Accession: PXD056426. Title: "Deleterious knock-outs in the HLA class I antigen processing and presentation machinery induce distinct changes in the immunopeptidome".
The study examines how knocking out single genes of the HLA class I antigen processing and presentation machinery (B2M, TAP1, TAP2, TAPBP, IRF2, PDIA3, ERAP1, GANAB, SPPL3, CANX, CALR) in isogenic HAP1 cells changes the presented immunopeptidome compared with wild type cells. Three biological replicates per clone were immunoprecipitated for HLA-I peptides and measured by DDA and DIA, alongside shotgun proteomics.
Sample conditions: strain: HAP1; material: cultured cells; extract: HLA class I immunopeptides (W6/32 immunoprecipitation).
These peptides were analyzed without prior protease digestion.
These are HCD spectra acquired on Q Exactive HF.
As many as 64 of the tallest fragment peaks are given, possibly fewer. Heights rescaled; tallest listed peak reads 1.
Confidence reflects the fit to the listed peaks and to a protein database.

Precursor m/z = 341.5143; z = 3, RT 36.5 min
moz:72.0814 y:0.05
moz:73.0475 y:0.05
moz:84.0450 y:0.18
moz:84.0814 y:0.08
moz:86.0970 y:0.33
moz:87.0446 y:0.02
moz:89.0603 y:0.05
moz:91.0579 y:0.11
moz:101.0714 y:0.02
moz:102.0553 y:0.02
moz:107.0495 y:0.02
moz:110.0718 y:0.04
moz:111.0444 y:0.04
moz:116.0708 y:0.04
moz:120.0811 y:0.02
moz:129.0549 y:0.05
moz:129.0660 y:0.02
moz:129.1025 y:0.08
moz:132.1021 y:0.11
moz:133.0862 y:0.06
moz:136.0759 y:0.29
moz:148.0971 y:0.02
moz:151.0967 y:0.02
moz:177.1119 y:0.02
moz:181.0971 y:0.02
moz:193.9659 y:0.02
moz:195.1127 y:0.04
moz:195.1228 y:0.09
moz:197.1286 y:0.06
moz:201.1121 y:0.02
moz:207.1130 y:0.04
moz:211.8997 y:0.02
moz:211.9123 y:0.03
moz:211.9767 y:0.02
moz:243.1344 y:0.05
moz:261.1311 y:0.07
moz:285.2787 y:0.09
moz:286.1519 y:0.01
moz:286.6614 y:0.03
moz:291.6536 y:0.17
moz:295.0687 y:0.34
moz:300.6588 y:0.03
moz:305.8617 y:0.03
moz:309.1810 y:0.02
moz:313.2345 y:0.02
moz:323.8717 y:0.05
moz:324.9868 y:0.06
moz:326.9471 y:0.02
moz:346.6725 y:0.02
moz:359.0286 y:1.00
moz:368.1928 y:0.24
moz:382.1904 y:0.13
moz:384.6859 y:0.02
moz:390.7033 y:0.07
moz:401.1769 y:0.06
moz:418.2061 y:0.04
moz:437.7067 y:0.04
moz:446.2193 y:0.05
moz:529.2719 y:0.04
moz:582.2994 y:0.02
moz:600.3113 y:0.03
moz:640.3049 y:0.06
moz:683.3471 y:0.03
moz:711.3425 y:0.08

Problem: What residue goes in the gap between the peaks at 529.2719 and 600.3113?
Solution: The interval measures 71.0394 and matches alanine (A), residue mass 71.0371.

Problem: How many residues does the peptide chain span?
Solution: Residues: 8.

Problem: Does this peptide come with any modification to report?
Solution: Modifications to report: none.

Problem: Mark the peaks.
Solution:
L/I immonium: 86.0970
Y immonium: 136.0759
E-H2O immonium: 84.0450
b5-H2O++: 291.6536
b6++: 382.1904
y1: 132.1021
K-NH3 immonium: 84.0814
b3: 401.1769
b7++: 446.2193
y2-NH3: 243.1344
b7-NH3++: 437.7067
b4: 529.2719
b5: 600.3113
b5++: 300.6588
b5-H2O: 582.2994
E immonium: 102.0553
Q immonium: 101.0714
b2: 286.1519

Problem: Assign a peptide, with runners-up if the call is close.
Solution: {"REDKAYQL": "99%"}

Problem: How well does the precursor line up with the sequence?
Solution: Computed m/z 341.5137, giving +1.8 ppm error.

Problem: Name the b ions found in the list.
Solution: b2, b3, b4, b5, b6 and b7.

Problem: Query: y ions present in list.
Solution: y1.